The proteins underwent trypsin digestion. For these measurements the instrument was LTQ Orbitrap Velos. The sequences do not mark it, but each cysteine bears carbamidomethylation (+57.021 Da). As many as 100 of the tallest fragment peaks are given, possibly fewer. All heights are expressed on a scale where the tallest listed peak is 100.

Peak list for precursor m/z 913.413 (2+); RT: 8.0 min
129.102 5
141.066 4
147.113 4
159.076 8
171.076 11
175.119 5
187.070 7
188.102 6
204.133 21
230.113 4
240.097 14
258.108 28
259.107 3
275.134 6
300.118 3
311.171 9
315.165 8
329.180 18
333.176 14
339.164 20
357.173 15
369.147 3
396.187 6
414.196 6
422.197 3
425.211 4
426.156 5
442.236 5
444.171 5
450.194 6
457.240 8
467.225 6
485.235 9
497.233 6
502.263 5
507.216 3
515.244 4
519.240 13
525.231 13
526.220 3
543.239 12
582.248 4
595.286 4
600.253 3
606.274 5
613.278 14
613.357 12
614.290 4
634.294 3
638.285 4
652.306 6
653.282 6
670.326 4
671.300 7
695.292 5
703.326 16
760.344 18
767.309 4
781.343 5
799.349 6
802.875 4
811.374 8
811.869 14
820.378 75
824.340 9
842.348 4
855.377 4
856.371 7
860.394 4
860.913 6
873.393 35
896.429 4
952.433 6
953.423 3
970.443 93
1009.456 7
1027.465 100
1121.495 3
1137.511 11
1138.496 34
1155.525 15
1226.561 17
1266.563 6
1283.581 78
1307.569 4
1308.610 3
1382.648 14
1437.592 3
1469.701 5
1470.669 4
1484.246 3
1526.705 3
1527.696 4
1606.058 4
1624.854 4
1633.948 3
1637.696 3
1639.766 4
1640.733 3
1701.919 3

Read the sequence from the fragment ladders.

Precursor m/z 913.413 at 2+ works out to 1824.811 Da neutral mass.

y ions read from the C-terminal end; the starting point is water plus a proton (19.018):
y1 147.113: +128.095 = K
y2 204.133: +57.020 = G
y3 333.176: +129.043 = E
y? 519.240: +186.064 = possibly W, or A + D, or E + G
y? 606.274: +87.034 = S
y? 703.326: +97.052 = P
y? 760.344: +57.018 = G
y? 873.393: +113.049 = P(+15.99)
y? 970.443: +97.050 = P
y? 1027.465: +57.022 = G
y? 1155.525: +128.060 = Q
y? 1226.561: +71.036 = A
y? 1283.581: +57.020 = G
y? 1382.648: +99.067 = V
y? 1526.705: +144.057 = possibly G + S
y? 1639.766: +113.061 = P(+15.99)
MH+ exceeds the last y ion by 186.05, corresponding to possibly A + D, or E + G

Here is the b series, read from the N-terminus and starting from a proton (1.007):
b? 187.070: +186.063 = possibly W, or A + D, or E + G
b? 300.118: +113.048 = P(+15.99)
b? 444.171: +144.053 = possibly G + S
b? 543.239: +99.068 = V
b? 600.253: +57.014 = G
b? 671.300: +71.047 = A
b? 799.349: +128.049 = Q
b? 856.371: +57.022 = G
b? 953.423: +97.052 = P
b? 1307.569: +354.146 = unidentified residues

So far the sequence reads [gap 186.063]P(+15.99)[gap 144.053]VGAQGPP(+15.99)GPS[gap 186.064]EGK, with masses in place of the unread parts.

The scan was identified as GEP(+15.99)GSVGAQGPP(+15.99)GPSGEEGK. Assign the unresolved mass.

- GE: calculated 186.064, observed 186.063
- GS: calculated 144.053, observed 144.053
- GE: calculated 186.064, observed 186.064
Total: 1824.813 Da calculated, 1824.811 Da from the precursor.

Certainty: probable
Interpreted peaks: y11 (1027.465), y10 (970.443), y14 (1283.581), y18++ (820.378), y9 (873.393), y12-NH3 (1138.496), int(P(+15.99)GS) (258.108), y2 (204.133), y8 (760.344), y13 (1226.561), y7 (703.326), int(P(+15.99)GSV) (357.173), y12 (1155.525), y15 (1382.648), y18-NH3++ (811.869), y3 (333.176), int(P(+15.99)GS-H2O) (240.097), y5 (519.240), b6-H2O (525.231), b6 (543.239), int(P(+15.99)G) (171.076), y12-H2O (1137.511), int(P(+15.99)GSVGA) (485.235), y18-H2O++ (811.374), y3-H2O (315.165), a2 (159.076), b10 (856.371), b8 (671.300), y11-H2O (1009.456), b2 (187.070), int(QGPP(+15.99)) (396.187), b8-H2O (653.282), int(P(+15.99)GSVG) (414.196), y10-H2O (952.433), b9 (799.349), y14-NH3 (1266.563), b9-H2O (781.343), b5 (444.171), y1-H2O (129.102), b5-H2O (426.156), y6 (606.274), y9-H2O (855.377), a6 (515.244), y17 isotope (1527.696), b7-H2O (582.248), y1 (147.113), b15 (1307.569), y18 (1639.766), b11 (953.423), y17 (1526.705), b7 (600.253), b3 (300.118)